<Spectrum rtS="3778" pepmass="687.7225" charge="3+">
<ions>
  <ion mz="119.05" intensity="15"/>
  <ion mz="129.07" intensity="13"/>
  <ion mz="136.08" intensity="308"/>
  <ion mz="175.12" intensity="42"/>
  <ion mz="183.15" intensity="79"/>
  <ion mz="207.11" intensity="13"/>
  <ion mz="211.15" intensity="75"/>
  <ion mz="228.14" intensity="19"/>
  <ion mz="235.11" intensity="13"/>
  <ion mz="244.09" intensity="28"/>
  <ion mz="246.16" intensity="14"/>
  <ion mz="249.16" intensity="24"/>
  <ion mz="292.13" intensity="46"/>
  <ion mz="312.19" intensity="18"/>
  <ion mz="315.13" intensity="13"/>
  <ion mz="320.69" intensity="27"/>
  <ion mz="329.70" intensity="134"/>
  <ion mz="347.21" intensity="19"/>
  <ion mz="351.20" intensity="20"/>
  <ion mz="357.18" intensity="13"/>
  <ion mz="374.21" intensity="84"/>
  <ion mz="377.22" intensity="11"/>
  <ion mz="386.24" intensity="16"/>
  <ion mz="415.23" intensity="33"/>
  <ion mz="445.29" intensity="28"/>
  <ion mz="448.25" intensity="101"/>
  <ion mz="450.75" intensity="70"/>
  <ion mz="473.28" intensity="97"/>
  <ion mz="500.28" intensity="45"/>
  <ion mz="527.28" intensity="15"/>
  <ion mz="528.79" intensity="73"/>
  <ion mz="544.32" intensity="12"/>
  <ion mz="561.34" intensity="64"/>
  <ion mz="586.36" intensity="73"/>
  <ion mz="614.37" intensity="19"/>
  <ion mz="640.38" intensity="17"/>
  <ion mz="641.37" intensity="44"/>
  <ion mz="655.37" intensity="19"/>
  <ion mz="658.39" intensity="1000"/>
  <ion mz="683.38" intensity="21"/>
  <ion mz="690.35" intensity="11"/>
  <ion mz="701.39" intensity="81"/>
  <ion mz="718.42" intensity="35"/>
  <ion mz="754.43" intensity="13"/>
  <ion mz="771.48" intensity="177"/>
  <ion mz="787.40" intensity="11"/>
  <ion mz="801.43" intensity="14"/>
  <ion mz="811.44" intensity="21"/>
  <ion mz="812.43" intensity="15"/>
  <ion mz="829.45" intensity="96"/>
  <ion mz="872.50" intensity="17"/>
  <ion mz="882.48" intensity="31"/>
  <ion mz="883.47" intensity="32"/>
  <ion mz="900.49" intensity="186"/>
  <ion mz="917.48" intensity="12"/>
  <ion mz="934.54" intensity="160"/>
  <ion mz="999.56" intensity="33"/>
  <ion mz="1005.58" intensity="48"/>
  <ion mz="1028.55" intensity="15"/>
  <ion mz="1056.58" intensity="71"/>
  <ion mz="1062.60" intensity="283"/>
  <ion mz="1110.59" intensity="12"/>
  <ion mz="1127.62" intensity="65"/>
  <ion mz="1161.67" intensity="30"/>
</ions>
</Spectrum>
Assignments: y_6 = 658.39, imm Y = 136.08, y_10 = 1062.60, b_8 = 900.49, y_7 = 771.48, y_8 = 934.54, y_6(2+) = 329.70, y_4 = 448.25, b_4 = 473.28, b_7 = 829.45, b_3 = 374.21, b_6 = 701.39, a_2 = 183.15, b_2 = 211.15, b_5 = 586.36, b_10 = 1056.58, b_11 = 1127.62, y_5 = 561.34, y_9 = 1005.58, int GAY = 292.13, y_6-17 = 641.37, y_1 = 175.12, b_9 = 999.56, b_8-17 = 883.47, b_8-18 = 882.48, y_11 = 1161.67, a_4 = 445.29, int DQ = 244.09, y_6-18(2+) = 320.69, b_7-18 = 811.44, b_6-18 = 683.38, y_3 = 347.21, y_18(3+) = 655.37, int AVG = 228.14, int PLT = 312.19, y_6-18 = 640.38, a_8 = 872.50, y_7(2+) = 386.24, b_7-17 = 812.43, y_2 = 246.16, int DQA = 315.13, int LDQ = 357.18, int AY-28 = 207.11, int AY = 235.11, int GA = 129.07, b_11-17 = 1110.59, y_5-17 = 544.32
Best match: PLYVLDQAVGAYLPLTTAR 99%
Mods: none | Mass error: +7.3 ppm | Matched intensity: 90% | Bonds covered: 18 of 18 | Source protein: Long-chain fatty acid transport protein 3 (SLC27A3, Q5K4L6) | Residues whose order the peaks leave open: none

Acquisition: The biological material was derived from Homo sapiens. Spectra were acquired by HCD fragmentation.